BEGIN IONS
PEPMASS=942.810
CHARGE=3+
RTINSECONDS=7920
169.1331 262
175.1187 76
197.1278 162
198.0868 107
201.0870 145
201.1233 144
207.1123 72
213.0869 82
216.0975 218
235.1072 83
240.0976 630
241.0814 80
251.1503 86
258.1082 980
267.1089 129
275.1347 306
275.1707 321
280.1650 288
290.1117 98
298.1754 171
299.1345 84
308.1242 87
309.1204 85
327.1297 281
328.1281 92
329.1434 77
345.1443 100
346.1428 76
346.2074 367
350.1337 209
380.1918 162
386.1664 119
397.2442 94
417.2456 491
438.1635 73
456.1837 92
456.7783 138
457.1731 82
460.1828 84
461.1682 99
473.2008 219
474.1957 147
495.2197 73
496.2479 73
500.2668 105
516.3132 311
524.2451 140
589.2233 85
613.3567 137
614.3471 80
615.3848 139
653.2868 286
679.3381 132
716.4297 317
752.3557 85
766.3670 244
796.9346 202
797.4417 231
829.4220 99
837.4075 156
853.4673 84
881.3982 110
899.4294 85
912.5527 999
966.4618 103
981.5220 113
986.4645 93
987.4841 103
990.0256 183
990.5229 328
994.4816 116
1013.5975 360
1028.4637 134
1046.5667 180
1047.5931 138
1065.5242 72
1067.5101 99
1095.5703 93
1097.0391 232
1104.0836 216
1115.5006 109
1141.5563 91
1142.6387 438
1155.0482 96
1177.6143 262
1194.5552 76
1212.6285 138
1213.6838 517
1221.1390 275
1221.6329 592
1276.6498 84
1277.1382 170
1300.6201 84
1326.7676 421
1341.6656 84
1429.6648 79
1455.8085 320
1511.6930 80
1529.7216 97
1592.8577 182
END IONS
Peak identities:
275.17  y3
346.21  y4
417.25  y5
516.31  y6
615.38  y7
716.43  y8
912.55  y10
456.78  y10^2+
1013.60  y11
1142.64  y12
1213.68  y13
1326.77  y14
1455.81  y15
1592.86  y16
796.93  y16^2+
990.03  y20^2+
1046.57  y21^2+
1104.08  y22^2+
1177.61  y23^2+
1221.14  y24^2+
258.11  b3
386.17  b4
473.20  b5
201.12  y2-NH3
1095.57  y22-NH3^2+
1212.63  y24-NH3^2+
240.10  b3-H2O
169.13  internal PV-CO
197.13  internal PV
198.09  internal QS-H2O
201.09  internal AE
207.11  internal SF-CO
216.10  internal QS
235.11  internal SF
251.15  internal LH
267.11  internal HE
280.17  internal TPV-H2O
298.18  internal TPV
329.14  internal AEQ
350.13  internal SFD
380.19  internal LHE
397.24  internal PVTV
495.22  internal DLHE
797.44  y16^2+ iso1
990.52  y20^2+ iso1
1221.63  y24^2+ iso1
What it could be:
* GAEQSFDISADLHELAETPVTVVAAGAK [secure, 99%]
Mods: none
Molecular formula: C123H196N32O44
Calculated mass: 2825.4083 Da
Protein match: Pseudouridine-5'-phosphate glycosidase (psuG, Q5LRR4)
Organism: Ruegeria pomeroyi

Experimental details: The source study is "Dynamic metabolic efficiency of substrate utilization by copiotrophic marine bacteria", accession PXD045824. Species listed for the study: Alteromonas macleodii and Ruegeria pomeroyi DSS-3. The proteins underwent trypsin digestion. Note that the instrument was Orbitrap Fusion.